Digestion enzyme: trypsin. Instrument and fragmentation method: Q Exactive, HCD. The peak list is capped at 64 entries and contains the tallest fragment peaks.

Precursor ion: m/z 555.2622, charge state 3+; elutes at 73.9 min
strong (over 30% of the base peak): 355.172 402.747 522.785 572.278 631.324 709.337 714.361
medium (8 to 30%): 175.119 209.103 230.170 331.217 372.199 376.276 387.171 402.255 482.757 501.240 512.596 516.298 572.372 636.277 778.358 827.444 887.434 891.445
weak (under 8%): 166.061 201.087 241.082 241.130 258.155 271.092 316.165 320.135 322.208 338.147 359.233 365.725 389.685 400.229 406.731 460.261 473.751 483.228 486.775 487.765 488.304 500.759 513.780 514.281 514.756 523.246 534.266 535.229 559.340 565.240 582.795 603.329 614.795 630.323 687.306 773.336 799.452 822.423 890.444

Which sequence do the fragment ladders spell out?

With a charge of 3+, the precursor at m/z 555.2622 amounts to 1662.765 Da as a neutral molecule.

y ladder, starting at 19.018 for water plus a proton, read from the C-terminus:
y1 175.119: +156.101 = R
y ion 565.240: +390.121 = a stretch that the mass alone does not identify
y ion 636.277: +71.037 = A
y ion 773.336: +137.059 = H
Going from the last y ion to the whole peptide (MH+): 890.44 = a stretch that the mass alone does not identify

b ladder (N-terminus first), start = proton (1.007):
b1 331.217: +330.210 = T with the terminal +229.16
b2 402.255: +71.038 = A
b3 516.298: +114.043 = N
b4 631.324: +115.026 = D
b5 778.358: +147.034 = M(+15.99)
b6 891.445: +113.087 = L/I

Together the steps give [TMT6plex]-TANDM[Oxidation]LHA[390.121]R, with each open stretch written as its mass. L stands for leucine or isoleucine, which have the same mass.

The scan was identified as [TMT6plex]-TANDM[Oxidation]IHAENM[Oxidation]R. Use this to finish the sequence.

ENM[Oxidation] weighs 390.121, for the gap of 390.121.
The whole peptide comes to 1662.766 Da, against 1662.765 measured.

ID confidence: 0.99
What each peak is:
631.324 → b4
572.278 → y5-CH4SO
709.337 → y6-CH4SO
714.361 → b5-CH4SO
355.172 → y6-CH4SO^2
230.170 → intact tag
827.444 → b6-CH4SO
778.358 → b5
516.298 → b3
501.240 → y4-CH4SO
891.445 → b6
372.199 → y3-CH4SO
636.277 → y5
175.119 → y1
331.217 → b1
387.171 → y6^2
402.255 → b2
488.304 → a3
822.423 → y7-CH4SO
514.756 → b7^2
565.240 → y4
773.336 → y6
320.135 → internal HAE-H2O
338.147 → internal HAE
603.329 → a4
258.155 → y2-CH4SO
614.795 → b9^2